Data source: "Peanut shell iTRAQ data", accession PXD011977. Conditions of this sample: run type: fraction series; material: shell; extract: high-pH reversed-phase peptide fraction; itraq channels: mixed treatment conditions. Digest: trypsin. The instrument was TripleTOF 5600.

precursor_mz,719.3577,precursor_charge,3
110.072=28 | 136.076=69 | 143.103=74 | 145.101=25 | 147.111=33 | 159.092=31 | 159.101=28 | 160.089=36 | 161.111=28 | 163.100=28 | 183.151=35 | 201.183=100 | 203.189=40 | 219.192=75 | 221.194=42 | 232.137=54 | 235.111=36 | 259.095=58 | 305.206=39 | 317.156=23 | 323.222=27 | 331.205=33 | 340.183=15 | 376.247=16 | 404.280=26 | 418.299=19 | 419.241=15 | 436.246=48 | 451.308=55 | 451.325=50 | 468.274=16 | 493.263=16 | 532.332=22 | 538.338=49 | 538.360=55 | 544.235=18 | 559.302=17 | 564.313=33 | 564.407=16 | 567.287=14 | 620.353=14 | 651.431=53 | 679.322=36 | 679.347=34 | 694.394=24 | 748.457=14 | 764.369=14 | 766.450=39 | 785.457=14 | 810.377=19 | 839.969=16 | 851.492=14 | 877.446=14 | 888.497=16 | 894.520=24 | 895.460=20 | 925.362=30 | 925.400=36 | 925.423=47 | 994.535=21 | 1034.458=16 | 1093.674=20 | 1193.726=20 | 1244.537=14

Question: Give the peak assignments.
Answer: y1 +K[+304.2054] (451.325) | y2 +S (538.360) | y3 +L (651.431) | y4 +D (766.450) | b1 +[+304.2054]-M (436.246) | b3 +GA (564.313) | b4 +D (679.347) | b5 +M (810.377) | b6 +D (925.400) | y4-H2O (748.457)

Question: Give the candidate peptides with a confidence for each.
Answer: {"[+304.2054]-MGADMDFGNFDLSK[+304.2054]": "confident, 99%"}